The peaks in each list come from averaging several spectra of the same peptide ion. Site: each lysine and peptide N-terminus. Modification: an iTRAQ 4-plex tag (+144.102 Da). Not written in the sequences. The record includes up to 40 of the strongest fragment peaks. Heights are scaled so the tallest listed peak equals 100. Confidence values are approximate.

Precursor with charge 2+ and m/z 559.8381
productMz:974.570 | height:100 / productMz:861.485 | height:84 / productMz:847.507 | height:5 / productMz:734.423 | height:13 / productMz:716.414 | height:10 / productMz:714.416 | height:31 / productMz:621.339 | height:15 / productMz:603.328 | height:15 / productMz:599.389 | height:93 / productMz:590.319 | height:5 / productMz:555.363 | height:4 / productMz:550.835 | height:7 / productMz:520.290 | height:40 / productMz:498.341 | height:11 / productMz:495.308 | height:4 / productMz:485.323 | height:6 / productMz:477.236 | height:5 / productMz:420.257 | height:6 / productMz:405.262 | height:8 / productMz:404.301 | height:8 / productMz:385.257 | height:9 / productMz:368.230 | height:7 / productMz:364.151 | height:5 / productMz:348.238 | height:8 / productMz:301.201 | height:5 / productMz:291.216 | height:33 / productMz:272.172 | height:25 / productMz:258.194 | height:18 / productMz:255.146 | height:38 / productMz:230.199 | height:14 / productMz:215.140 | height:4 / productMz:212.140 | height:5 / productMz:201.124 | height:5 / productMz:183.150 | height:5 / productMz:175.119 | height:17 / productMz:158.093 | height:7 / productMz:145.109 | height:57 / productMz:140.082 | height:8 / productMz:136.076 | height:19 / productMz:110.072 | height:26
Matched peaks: 175.119 y(1), 272.172 y(2), 385.257 y(3), 498.341 y(4), 599.389 y(5), 714.416 y(6), 861.485 y(7), 258.194 b(1), 405.262 b(2), 520.290 b(3), 621.339 b(4), 734.423 b(5), 847.507 b(6), 158.093 y(1)-NH3, 255.146 y(2)-NH3, 368.230 y(3)-NH3, 603.328 b(4)-H2O, 716.414 b(5)-H2O, 230.199 a(1), 550.835 p-H2O++, 215.140 int. TL, 364.151 int. FDT, 477.236 int. FDTL, 145.109 tag ion
Best candidate: LFDTLLPR
Estimated confidence: 99%
Modifications: only the fixed ones; Chemical formula: C50[13C]3H87N12[15N]O13; Theoretical neutral mass: 1117.6617 Da; Explained intensity: 69%; Bond coverage: 7 of 7

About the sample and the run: Biological source: Plasmodium falciparum. The experiment used HCD for fragmentation.